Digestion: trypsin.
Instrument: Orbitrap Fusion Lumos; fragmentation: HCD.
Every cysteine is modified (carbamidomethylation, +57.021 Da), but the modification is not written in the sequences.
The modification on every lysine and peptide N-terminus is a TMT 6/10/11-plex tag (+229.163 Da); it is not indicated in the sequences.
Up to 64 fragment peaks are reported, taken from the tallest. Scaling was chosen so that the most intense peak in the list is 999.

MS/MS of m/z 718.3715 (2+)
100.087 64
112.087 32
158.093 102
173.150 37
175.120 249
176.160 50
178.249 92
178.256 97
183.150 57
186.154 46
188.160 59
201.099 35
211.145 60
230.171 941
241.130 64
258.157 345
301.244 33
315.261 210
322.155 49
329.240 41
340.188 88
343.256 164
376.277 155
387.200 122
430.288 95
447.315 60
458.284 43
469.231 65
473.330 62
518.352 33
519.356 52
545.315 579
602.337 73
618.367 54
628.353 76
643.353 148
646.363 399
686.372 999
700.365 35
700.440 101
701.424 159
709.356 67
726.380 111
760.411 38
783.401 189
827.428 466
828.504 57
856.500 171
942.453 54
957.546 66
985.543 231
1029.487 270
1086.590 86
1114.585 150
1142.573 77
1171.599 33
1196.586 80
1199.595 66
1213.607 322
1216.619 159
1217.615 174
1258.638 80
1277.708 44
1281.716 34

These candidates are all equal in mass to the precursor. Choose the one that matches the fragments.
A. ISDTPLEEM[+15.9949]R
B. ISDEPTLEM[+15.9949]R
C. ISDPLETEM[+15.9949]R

Best fit: A
b and y ion matches: 9 for A, 7 for B and 7 for C.

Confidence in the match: 99%
Fragment matches:
mz,ion
175.12,y1
322.16,y2
343.26,b1
430.29,b2
545.32,b3
646.36,b4
856.50,b6
985.54,b7
1114.59,b8
158.09,y1-NH3
258.16,y2-CH4SO
387.20,y3-CH4SO
726.38,y6-CH4SO
827.43,y7-CH4SO
942.45,y8-CH4SO
1029.49,y9-CH4SO
628.35,b4-H2O
315.26,a1
618.37,a4
828.50,a6
957.55,a7
1086.59,a8
686.37,prec-CH4SO 2+
340.19,int. PLE
469.23,int. PLEE
112.09,Imm-R-NH3
230.17,intact tag